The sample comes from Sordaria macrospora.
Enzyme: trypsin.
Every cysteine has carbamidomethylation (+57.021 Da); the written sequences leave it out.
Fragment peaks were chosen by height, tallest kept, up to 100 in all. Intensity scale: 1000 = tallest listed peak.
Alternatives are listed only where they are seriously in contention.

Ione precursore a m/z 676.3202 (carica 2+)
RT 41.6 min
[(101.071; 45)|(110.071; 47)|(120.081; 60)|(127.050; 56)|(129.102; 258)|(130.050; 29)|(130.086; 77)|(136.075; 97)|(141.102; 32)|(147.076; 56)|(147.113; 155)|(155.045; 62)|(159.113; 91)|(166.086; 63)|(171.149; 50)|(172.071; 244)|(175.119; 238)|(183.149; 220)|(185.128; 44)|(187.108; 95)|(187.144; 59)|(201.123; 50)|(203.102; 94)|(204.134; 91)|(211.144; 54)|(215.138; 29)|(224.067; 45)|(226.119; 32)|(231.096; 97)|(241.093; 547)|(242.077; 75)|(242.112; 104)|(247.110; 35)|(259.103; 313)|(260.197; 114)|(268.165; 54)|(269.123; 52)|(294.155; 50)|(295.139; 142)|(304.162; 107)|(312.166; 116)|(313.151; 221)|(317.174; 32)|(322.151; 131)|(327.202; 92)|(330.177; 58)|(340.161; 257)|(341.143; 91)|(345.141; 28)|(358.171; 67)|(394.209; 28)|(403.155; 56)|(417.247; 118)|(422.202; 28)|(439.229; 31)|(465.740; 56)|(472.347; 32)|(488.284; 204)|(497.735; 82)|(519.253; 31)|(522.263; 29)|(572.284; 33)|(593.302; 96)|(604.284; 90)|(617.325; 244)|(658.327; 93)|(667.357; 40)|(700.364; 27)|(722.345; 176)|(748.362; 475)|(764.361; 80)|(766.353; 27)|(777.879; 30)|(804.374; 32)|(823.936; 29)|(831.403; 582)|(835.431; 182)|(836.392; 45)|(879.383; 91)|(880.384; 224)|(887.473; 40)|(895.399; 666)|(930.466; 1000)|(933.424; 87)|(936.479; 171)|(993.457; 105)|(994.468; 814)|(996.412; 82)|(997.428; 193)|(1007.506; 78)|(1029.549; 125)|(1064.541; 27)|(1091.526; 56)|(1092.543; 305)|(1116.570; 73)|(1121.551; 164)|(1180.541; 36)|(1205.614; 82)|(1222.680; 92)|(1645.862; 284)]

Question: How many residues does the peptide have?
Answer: 12 residues long.

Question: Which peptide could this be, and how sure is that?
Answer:
* GNSVVM[Oxidation]MEALER - 95%

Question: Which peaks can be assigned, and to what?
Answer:
175.119  y1 +R
304.162  y2 +E
417.247  y3 +L
488.284  y4 +A
617.325  y5 +E
748.362  y6 +M
895.399  y7 +M[Oxidation]
994.468  y8 +V
497.735  y8^2+
172.071  b2 +GN
259.103  b3 +S
358.171  b4 +V
831.403  y7-CH4SO
930.466  y8-CH4SO
465.740  y8-CH4SO^2+
1116.570  y10-CH4SO
155.045  b2-NH3
241.093  b3-H2O
242.077  b3-NH3
340.161  b4-H2O
341.143  b4-NH3
439.229  b5-H2O
330.177  a4
Likely co-fragmented peptide: TENATIEAAFER [z=2] - b2 231.096, b3 345.141, y4 522.263, y5 593.302, y6 722.345, y7 835.431, y8 936.479, y10 1121.551